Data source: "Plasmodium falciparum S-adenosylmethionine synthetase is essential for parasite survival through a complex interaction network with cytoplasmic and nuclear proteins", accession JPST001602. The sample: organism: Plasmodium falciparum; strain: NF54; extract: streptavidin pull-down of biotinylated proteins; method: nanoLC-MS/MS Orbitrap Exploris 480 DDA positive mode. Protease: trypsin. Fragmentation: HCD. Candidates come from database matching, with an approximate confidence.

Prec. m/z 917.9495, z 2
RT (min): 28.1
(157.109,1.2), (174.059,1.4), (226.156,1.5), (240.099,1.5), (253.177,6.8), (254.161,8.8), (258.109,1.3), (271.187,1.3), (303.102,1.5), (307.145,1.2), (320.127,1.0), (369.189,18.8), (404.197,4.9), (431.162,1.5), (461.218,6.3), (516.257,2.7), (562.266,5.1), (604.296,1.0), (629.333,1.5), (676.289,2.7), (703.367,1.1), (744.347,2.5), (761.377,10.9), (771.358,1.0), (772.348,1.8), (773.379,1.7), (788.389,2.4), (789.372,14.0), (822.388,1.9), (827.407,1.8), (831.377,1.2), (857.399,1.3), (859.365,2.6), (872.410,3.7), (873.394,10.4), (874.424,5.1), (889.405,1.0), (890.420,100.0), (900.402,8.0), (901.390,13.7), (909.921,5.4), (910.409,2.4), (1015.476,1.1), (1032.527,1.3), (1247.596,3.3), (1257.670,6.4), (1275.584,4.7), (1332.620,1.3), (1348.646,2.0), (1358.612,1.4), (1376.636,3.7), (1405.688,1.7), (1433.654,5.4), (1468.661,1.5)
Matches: {"[+42.0106]-MEQFPKETVVESSGPK": 0.90}
Modifications: acetylation on the N-terminus
Molecular formula: C80H127N19O28S
Mass error: +1.4 ppm
Share of listed intensity explained: 6%
Bond coverage: 7 of 15
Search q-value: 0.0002
Peak assignments: 174.059: b(1) | 226.156: y(2)-H2O | 303.102: b(2) | 431.162: b(3) | 604.296: y(6) | 629.333: y(12)(2+) | 703.367: y(7) | 1032.527: y(10) | 1257.670: y(12)